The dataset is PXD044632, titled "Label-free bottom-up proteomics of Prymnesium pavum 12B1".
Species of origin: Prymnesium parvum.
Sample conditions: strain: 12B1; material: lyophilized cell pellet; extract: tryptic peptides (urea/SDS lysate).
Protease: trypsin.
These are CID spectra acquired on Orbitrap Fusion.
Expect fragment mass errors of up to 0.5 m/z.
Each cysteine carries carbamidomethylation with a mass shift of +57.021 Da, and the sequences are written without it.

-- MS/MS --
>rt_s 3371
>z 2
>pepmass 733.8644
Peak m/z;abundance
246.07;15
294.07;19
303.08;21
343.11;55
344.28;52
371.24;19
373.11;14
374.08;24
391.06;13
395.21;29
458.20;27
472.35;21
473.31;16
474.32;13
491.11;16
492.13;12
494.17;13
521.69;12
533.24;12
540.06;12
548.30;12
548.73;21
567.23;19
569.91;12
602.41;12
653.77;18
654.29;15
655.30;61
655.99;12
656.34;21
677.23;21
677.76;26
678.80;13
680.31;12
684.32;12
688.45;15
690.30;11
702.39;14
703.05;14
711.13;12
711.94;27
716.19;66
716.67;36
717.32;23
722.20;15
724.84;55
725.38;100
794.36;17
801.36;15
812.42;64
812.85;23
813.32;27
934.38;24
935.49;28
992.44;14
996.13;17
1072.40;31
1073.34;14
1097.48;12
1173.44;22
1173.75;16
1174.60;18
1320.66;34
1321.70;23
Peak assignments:
294.07	y2
395.21	y3
655.30	y5
548.73	y9++
655.99	y11++
371.24	b3
472.35	b4
812.42	b7
1072.40	b9
1173.44	b10
1320.66	b11
680.31	b6-NH3
794.36	b7-H2O
343.11	a3
724.84	parent-H2O++
1073.34	b9 13C
1321.70	b11 13C
Candidate: RITTPQDMETFK
Match confidence: very strong
Modifications: none
Elemental formula: C63H103N17O21S
Monoisotopic mass: 1465.7235 Da
Precursor error: -6.3 ppm
Cleavages seen: 7 of 11
Residues the ladder does not order: I2-T3, P5-D7, M8-E9